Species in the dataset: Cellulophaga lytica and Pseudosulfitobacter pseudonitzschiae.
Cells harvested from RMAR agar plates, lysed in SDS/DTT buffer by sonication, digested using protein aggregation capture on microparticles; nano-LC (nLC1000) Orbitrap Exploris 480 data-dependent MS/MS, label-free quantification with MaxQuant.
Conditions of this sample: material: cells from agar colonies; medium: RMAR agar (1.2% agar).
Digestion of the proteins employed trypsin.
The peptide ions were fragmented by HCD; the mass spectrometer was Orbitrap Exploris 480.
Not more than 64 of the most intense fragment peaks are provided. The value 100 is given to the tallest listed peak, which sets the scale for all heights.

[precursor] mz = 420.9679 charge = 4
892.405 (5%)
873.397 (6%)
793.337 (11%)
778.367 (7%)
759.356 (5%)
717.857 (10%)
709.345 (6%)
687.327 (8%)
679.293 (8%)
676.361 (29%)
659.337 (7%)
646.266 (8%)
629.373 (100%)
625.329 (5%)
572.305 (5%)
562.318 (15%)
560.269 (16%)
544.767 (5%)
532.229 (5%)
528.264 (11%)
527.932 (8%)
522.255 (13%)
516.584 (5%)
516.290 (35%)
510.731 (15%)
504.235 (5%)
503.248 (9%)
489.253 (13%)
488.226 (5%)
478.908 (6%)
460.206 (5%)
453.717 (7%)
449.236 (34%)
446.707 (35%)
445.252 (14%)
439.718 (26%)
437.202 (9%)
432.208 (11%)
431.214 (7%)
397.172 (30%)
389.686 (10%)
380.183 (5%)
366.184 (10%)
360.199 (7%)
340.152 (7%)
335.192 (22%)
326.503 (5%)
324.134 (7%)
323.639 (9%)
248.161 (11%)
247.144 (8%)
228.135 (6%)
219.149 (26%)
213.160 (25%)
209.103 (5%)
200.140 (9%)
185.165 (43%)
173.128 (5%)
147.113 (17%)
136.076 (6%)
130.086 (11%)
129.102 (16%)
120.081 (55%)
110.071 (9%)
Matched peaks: y1 = 147.113, y2 = 248.161, y3 = 335.192, y4 = 449.236, y5 = 562.318, y6 = 676.361, y13^2+ = 717.857, y13^3+ = 478.908, y14^3+ = 527.932, b2 = 247.144, b7 = 778.367, b7^2+ = 389.686, b8 = 892.405, b8^2+ = 446.707, b9^2+ = 503.248, b10^2+ = 560.269, y1-H2O = 129.102, y1-NH3 = 130.086, y4-NH3 = 432.208, y6-NH3 = 659.337, y13-NH3^2+ = 709.345, b14-NH3^2+ = 759.356, a2 = 219.149, int(NI-CO) = 200.140, int(HA) = 209.103, int(NI) = 228.135, int(HAHN) = 460.206, H immonium = 110.071, F immonium = 120.081, y14^3+ iso1 = 528.264
Ranked matches:
1. VFGEHAHNININSTK: very strong
Modified residues: none
Calculated monoisotopic mass: 1679.8380 Da
Precursor mass error: +2.7 ppm
Intensity explained: 47%
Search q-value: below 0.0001
Protein: 3-oxoacyl-[acyl-carrier-protein] synthase 2 (Celly_1253, F0RGQ2)
Measured neutral mass: 1679.842 Da
Order not shown by the fragments: G3-H7